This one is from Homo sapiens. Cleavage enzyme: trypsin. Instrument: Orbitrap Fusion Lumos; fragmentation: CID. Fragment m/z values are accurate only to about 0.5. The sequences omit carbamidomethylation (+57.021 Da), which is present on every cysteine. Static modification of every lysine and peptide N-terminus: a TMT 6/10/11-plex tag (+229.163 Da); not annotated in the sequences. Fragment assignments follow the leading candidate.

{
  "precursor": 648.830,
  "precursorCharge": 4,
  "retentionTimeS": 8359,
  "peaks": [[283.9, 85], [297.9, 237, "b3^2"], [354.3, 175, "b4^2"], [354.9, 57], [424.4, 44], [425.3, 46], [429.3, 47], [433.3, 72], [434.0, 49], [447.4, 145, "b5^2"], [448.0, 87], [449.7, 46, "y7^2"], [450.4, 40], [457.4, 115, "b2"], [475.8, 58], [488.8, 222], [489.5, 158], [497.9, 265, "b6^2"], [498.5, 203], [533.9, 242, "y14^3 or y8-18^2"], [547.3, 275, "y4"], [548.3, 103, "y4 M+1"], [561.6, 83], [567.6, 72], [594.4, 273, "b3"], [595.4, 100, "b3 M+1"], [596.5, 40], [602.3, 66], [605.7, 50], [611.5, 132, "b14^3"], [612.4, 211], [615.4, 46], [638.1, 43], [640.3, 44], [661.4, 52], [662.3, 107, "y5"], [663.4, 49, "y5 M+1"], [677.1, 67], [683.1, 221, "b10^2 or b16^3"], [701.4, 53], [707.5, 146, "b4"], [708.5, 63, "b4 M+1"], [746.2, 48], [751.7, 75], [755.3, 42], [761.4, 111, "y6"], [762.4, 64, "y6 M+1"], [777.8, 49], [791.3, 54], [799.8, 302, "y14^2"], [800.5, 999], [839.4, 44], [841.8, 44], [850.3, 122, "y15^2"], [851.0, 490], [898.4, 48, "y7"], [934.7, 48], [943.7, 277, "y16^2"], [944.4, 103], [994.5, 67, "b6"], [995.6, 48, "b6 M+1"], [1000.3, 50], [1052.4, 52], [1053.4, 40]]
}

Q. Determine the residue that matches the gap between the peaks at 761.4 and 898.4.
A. A gap of 137.0 fits histidine (H), residue mass 137.1.

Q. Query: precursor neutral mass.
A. 2591.291 Da, where the mass equals 4 times (m/z − 1.00728).

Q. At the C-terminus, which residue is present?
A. Phenylalanine (F)

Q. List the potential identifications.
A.
* NIHLWTPTDGGSWHVDQRPF: 0.99

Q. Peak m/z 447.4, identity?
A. Identity of m/z 447.4: b5^2 - the first 5 residues (NIHLW), charge 2+.

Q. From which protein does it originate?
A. Glutamate-rich WD repeat-containing protein 1 (GRWD1, Q9BQ67), residues 238 to 257.